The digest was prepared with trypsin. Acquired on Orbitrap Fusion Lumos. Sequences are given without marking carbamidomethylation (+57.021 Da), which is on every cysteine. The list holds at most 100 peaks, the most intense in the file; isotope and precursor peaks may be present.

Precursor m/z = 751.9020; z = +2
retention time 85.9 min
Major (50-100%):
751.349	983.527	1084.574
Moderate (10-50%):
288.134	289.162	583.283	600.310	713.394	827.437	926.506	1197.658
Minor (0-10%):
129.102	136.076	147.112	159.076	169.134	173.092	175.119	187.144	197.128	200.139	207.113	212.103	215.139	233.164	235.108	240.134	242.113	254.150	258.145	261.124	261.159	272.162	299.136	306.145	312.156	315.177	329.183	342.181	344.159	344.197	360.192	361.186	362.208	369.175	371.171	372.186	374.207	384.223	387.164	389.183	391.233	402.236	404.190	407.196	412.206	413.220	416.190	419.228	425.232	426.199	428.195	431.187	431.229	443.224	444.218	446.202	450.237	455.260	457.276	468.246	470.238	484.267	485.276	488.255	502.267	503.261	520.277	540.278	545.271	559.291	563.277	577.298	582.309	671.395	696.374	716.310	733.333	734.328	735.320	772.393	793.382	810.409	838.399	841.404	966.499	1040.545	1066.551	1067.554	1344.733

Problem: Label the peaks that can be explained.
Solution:
1084.574  y11+
983.527  y10+
600.310  y6+
827.437  y8+
289.162  y3+
288.134  b3-H2O+
926.506  y9+
713.394  y7+
1197.658  y12+
583.283  y6-NH3+
306.145  b3+
810.409  y8-NH3+
233.164  int(FI-CO)
175.119  y1+
215.139  int(IT)
404.190  y4+
261.159  int(FI)
391.233  a4+
966.499  y10-NH3+
235.108  int(SF)
387.164  y4-NH3+
372.186  int(TGVN)
362.208  int(FIT)
312.156  int(PVD)
207.113  int(SF-CO)
197.128  int(PV)
159.076  b2+
419.228  b4+
520.277  b5+
559.291  b6-H2O+
258.145  int(TGV)
369.175  int(PVDG)
344.197  int(FIT-H2O)
169.134  int(PV-CO)
254.150  int(ITG-H2O)
577.298  b6+
384.223  int(GVNL)
696.374  y7-NH3+
1344.733  y13+
503.261  y5+
426.199  int(PVDGG)
772.393  b8-H2O+
272.162  int(ITG)
187.144  int(IT-CO)
502.267  b5-H2O+
240.134  int(TGV-H2O)

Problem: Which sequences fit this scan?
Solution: ASFITGVNLPVDGGR (99%)